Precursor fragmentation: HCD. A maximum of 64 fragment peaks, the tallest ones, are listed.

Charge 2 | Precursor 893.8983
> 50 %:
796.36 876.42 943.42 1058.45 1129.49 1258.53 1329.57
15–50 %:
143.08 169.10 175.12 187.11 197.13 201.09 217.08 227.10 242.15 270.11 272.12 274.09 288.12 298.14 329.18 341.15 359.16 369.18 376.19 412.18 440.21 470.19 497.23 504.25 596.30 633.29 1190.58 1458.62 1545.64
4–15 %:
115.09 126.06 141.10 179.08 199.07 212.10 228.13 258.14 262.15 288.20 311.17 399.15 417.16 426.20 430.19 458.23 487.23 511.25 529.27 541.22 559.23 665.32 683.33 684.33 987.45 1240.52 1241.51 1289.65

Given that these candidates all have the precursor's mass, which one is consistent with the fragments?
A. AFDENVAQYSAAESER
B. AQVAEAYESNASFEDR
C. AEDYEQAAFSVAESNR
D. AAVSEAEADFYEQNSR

It is D, AAVSEAEADFYEQNSR.

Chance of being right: 99%
Marked peaks: 1129.49 is y9, 943.42 is y7, 1058.45 is y8, 1329.57 is y11, 1258.53 is y10, 796.36 is y6, 1545.64 is y13, 288.12 is internal-SEA, 633.29 is y5, 504.25 is y4, 242.15 is b3, 143.08 is b2, 217.08 is internal-SE, 1458.62 is y12, 201.09 is internal-EA, 169.10 is internal-VS-18, 270.11 is internal-SEA-18, 376.19 is y3, 187.11 is internal-VS, 329.18 is b4, 175.12 is y1, 440.21 is b5-18, 272.12 is internal-AEA, 262.15 is y2, 458.23 is b5, 115.09 is a2, 311.17 is b4-18, 529.27 is b6, 511.25 is b6-18, 1240.52 is y10-18, 417.16 is internal-SEAE, 199.07 is internal-SE-18, 487.23 is y4-17, 1241.51 is y10-17, 258.14 is internal-AVS